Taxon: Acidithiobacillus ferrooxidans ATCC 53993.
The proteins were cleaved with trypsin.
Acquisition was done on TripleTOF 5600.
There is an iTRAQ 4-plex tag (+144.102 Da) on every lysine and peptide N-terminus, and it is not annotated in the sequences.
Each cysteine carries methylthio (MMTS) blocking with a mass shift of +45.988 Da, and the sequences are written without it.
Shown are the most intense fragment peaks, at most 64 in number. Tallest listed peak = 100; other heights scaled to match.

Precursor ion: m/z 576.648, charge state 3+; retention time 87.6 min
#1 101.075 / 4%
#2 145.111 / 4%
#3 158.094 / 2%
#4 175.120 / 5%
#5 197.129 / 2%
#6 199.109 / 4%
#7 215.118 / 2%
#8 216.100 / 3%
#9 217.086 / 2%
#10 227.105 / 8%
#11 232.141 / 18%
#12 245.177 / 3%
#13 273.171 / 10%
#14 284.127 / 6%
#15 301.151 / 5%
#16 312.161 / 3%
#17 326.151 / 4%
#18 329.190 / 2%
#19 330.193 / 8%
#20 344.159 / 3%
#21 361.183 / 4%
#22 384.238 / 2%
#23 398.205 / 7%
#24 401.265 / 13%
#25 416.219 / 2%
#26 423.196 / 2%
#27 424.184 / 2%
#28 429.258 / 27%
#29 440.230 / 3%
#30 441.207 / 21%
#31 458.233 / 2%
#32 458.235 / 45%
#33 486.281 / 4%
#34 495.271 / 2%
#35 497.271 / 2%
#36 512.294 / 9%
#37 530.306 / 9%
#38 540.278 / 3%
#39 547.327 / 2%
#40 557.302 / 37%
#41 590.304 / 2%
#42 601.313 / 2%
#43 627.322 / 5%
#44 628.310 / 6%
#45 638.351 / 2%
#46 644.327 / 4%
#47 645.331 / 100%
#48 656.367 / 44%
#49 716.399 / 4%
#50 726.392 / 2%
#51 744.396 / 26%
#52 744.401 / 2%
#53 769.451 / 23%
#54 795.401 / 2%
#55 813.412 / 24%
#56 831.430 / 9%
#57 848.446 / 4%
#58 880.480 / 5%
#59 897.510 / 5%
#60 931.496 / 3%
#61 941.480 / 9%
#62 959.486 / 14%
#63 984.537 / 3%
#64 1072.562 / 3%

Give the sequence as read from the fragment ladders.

For precursor m/z 576.648 and charge 3+: neutral mass 1726.922 Da.

For the y series, read from the C-terminus and start from water plus a proton (19.018):
y1 175.120: +156.102 = R
y2 232.141: +57.021 = G
y3 361.183: +129.042 = E
y4 458.235: +97.052 = P
y5 557.302: +99.067 = V
y6 656.367: +99.065 = V
y7 769.451: +113.084 = L/I
y8 897.510: +128.059 = Q
y9 984.537: +87.027 = S
From the last y ion to the intact peptide (MH+): 743.39 = a gap (residues unknown)

b series (read from the N-terminus; start 1.007, a proton):
b1 273.171: +272.164 = Q with the terminal +144.10
b2 330.193: +57.022 = G
b3 429.258: +99.065 = V
b4 530.306: +101.048 = T
b5 645.331: +115.025 = D
b6 744.401: +99.070 = V
b7 831.430: +87.029 = S
b8 959.486: +128.056 = Q
b9 1072.562: +113.076 = L/I

The matched peptide is QGVTDVSQLVVPEGR, calculated mass 1726.934 Da. The ladders do not distinguish L from I.

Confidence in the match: 0.99
Ion assignments:
158.094	y1-NH3
175.120	y1
197.129	VP internal
215.118	y2-NH3
216.100	SQ internal
232.141	y2
245.177	a1
273.171	b1
330.193	b2
344.159	y3-NH3
361.183	y3
401.265	a3
429.258	b3
440.230	y4-H2O
441.207	y4-NH3
458.235	y4
512.294	b4-H2O
530.306	b4
540.278	y5-NH3
557.302	y5
627.322	b5-H2O
628.310	b5-NH3
638.351	y6-H2O
645.331	b5
656.367	y6
726.392	b6-H2O
744.401	b6
769.451	y7
813.412	b7-H2O
831.430	b7
880.480	y8-NH3
897.510	y8
931.496	a8
941.480	b8-H2O
959.486	b8
984.537	y9
1072.562	b9